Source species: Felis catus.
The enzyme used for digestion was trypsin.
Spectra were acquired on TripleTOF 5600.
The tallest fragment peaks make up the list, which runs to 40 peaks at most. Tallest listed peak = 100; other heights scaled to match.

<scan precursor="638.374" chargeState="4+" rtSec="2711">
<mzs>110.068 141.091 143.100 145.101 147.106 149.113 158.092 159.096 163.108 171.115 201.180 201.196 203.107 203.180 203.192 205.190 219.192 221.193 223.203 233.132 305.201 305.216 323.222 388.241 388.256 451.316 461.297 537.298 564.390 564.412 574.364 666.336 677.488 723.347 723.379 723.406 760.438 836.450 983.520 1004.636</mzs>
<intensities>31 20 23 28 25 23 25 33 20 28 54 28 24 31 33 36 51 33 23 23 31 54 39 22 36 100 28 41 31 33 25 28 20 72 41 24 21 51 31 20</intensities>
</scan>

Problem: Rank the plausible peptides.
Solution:
1. [iTRAQ8plex]-TMEGIFMK[iTRAQ8plex]PTELLK[iTRAQ8plex] - firm, 99%

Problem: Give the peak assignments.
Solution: 305.216 [tag ion]; 451.316 [y1]; 537.298 [b2]; 564.412 [y2]; 666.336 [b3]; 677.488 [y3]; 723.379 [b4]; 836.450 [b5]; 983.520 [b6]; 1004.636 [y6]

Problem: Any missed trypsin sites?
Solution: None were missed.

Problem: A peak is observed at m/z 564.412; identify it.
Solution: The m/z 564.412 peak is y2, meaning the last 2 residues (LK), charge 1+.

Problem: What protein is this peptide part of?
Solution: MIR domain-containing protein (SDF2, A0ABI7ZB73), residues 190 to 203.

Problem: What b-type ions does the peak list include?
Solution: b2, b3, b4, b5 and b6.